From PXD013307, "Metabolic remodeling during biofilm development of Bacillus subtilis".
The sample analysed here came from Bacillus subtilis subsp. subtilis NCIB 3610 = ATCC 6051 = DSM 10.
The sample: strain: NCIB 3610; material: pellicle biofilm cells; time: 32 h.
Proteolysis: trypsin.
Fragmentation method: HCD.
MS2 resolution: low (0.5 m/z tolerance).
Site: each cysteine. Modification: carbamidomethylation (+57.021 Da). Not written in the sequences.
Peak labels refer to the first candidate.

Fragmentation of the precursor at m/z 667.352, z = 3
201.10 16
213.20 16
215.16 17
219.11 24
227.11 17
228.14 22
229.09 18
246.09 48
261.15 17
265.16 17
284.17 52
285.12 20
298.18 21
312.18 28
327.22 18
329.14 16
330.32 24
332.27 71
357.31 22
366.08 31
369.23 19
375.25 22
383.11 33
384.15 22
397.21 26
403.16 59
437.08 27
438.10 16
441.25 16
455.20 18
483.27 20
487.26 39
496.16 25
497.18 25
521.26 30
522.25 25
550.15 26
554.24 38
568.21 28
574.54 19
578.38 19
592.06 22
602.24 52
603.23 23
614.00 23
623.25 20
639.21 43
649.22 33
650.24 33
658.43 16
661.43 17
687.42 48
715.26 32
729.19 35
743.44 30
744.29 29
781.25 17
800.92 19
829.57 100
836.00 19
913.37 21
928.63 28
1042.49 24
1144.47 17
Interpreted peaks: 201.10 [a3 or b5++]; 228.14 [y2-H2O]; 246.09 [y2]; 261.15 [y4++]; 383.11 [b5-H2O]; 496.16 [b6-H2O or y13+++]; 521.26 [y4]; 578.38 [y10++]; 592.06 [y5]; 614.00 [y11++]; 661.43 [precursor-H2O+++]; 687.42 [y12++]; 729.19 [y6]; 836.00 [y15++]; 913.37 [y8]; 1042.49 [y9]
Leading candidate: GGNTALLFALEALHACDVK [0.90]
Modified residues: only the fixed ones | Matched intensity: 24% | Cleavages seen: 10 of 18 | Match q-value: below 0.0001 | From protein: Uncharacterized metallohydrolase YodQ (yodQ, O34984) | Location: 139-157 | Protein's organism: Bacillus subtilis | Order taken from the database: G1-T4, A5-L7, A12-L13, C16-D17, V18-K19